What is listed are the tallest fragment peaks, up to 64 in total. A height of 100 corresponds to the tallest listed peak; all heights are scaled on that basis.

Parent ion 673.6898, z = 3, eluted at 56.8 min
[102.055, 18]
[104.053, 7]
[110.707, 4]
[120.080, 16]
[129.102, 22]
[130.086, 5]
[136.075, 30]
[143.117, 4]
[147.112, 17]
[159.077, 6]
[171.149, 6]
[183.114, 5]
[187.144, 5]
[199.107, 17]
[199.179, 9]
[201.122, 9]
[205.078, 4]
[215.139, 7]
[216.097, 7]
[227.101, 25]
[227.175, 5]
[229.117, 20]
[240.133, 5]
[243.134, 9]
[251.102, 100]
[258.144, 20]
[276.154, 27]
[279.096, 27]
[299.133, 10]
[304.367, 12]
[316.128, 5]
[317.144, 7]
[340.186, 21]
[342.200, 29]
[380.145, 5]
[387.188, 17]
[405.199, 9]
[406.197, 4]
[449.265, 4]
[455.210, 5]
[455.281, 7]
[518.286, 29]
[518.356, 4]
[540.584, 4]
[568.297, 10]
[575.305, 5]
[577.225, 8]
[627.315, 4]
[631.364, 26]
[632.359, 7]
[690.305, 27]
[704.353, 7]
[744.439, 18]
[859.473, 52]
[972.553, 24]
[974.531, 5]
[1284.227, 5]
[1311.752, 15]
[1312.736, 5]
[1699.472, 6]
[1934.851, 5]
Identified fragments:
147.112: y1+
276.154: y2+
405.199: y3+
518.286: y4+
631.364: y5+
744.439: y6+
859.473: y7+
972.553: y8+
1311.752: y11+
279.096: b2+
380.145: b3+
129.102: y1-H2O+
130.086: y1-NH3+
258.144: y2-H2O+
387.188: y3-H2O+
577.225: b6-H2O+
690.305: b7-H2O+
251.102: a2+
159.077: internal TG
187.144: internal TL-CO
199.107: internal PE-CO
199.179: internal LI-CO
201.122: internal ID-CO
215.139: internal TL
216.097: internal TGG
227.101: internal PE
227.175: internal LI
229.117: internal ID
243.134: internal EL
317.144: internal TGGT
340.186: internal LPE
342.200: internal LID
455.281: internal LIDI
568.297: internal PELID
102.055: imm E
136.075: imm Y
Putative peptide: DYTGGTLPELIDIIIEEK (very high, 99%)
Modified residues: none
Intensity explained: 82%
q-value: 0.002
Neutral mass: 2018.048 Da

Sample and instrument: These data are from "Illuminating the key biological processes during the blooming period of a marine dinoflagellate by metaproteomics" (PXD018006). Origin (species): Prorocentrum donghaiense. Experimental condition: material: cells (field phytoplankton); setting: coastal sea, dinoflagellate bloom area; extract: tryptic peptides, high-pH reversed-phase fraction. Proteins were digested with trypsin. Instrument: Q Exactive HF; fragmentation: HCD.